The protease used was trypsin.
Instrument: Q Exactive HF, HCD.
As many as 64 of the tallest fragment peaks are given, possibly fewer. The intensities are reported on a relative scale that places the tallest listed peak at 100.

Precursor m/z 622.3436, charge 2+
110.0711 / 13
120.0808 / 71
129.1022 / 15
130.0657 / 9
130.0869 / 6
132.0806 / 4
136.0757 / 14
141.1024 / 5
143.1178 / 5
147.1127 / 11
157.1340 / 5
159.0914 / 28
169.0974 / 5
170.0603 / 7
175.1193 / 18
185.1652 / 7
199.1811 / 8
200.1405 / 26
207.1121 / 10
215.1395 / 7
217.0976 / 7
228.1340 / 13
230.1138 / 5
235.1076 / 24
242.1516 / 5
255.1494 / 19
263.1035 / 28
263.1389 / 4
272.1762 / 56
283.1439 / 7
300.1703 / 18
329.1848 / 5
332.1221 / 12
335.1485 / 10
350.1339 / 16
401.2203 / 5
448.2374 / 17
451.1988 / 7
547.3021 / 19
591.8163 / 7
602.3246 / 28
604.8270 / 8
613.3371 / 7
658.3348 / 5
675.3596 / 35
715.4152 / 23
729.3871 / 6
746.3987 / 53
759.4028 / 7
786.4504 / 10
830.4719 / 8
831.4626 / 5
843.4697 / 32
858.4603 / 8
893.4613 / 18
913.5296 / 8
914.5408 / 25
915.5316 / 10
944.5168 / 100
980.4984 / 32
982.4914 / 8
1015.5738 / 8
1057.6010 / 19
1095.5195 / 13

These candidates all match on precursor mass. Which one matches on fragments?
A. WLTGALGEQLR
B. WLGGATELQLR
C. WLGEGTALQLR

A

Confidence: 99%
Labelled peaks: y9 at 944.5168 | a2 at 272.1762 | y8 at 843.4697 | y5 at 602.3246 | W immonium at 159.0914 | y6 at 715.4152 | y10 at 1057.6010 | b2 at 300.1703 | y1 at 175.1193 | y7 at 786.4504 | precursor-H2O(2+) at 613.3371 | b3 at 401.2203 | internal GAL at 242.1516 | internal TGA at 230.1138
Likely interfering peptide: FDSFAQVLC(cam)R/2 at m/z 621.80, with b2 at 263.1035 | y2 at 335.1485 | b3 at 350.1339 | y3 at 448.2374 | y4 at 547.3021 | y5 at 675.3596 | y6 at 746.3987 | y7 at 893.4613 | y8 at 980.4984 | y9 at 1095.5195